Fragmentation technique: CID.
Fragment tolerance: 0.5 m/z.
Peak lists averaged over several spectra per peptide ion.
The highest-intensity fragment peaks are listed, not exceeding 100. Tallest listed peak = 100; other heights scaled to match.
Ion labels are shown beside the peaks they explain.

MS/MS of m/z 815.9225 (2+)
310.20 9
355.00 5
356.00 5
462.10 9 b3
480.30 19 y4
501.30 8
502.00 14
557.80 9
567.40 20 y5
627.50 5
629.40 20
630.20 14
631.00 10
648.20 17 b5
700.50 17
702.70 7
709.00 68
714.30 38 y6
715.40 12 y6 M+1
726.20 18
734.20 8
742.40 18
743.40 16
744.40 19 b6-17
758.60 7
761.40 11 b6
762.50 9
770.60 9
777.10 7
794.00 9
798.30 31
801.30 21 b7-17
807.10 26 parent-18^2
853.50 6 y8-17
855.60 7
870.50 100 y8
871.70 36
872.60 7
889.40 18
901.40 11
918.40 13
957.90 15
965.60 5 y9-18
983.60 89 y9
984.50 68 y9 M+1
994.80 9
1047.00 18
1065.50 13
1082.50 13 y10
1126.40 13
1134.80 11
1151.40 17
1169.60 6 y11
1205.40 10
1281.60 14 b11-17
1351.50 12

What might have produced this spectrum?
  WFQSVIGVFSFASR (very high, 99%)

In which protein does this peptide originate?
eIF-2-alpha kinase activator gcn1 (gcn1, Q10105), residues 593 to 606.

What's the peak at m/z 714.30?
The peak at m/z 714.30 is the ion y6, which here means the last 6 residues (FSFASR), charge 1+.